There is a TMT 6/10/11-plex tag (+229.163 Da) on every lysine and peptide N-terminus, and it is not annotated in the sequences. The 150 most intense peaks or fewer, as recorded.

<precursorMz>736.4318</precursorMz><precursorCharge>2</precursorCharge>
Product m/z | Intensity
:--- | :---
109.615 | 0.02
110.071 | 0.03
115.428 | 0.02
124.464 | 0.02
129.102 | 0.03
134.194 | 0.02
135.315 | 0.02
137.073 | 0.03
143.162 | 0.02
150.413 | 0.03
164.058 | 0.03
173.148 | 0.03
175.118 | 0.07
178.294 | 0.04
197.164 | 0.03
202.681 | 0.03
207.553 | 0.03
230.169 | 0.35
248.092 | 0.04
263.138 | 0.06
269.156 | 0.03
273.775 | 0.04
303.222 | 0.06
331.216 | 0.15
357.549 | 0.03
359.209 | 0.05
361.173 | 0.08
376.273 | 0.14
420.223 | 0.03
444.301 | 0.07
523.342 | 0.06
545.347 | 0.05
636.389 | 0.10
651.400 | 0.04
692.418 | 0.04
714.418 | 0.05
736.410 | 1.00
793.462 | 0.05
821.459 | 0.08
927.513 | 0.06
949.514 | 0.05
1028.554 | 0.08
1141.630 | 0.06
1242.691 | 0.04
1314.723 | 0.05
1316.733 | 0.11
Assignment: TITFEQFK (very strong, 99%)
Modifications: only the fixed ones
Chemical formula: C64[13C]8H112N12[15N]2O18
Theoretical neutral mass: 1470.8488 Da
Precursor error: +0.2 ppm
Share of listed intensity explained: 38%
Backbone bonds with an ion: 7 of 7
Protein: Tubulin polymerization promoting protein (TPPP, A0A8P0TTH7)
Residues: 112-119
Taxon: Canis lupus
Ions assigned: 376.273 is y1, 523.342 is y2, 651.400 is y3, 927.513 is y5, 1028.554 is y6, 1141.630 is y7, 331.216 is b1, 444.301 is b2, 545.347 is b3, 692.418 is b4, 821.459 is b5, 949.514 is b6, 303.222 is a1, 793.462 is a5, 230.169 is whole tag

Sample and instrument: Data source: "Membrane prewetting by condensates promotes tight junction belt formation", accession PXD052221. The origin of the sample is Canis lupus familiaris. Sample conditions: strain: MDCK-II. Protease used: trypsin. Instrument for these spectra: Orbitrap Fusion Lumos.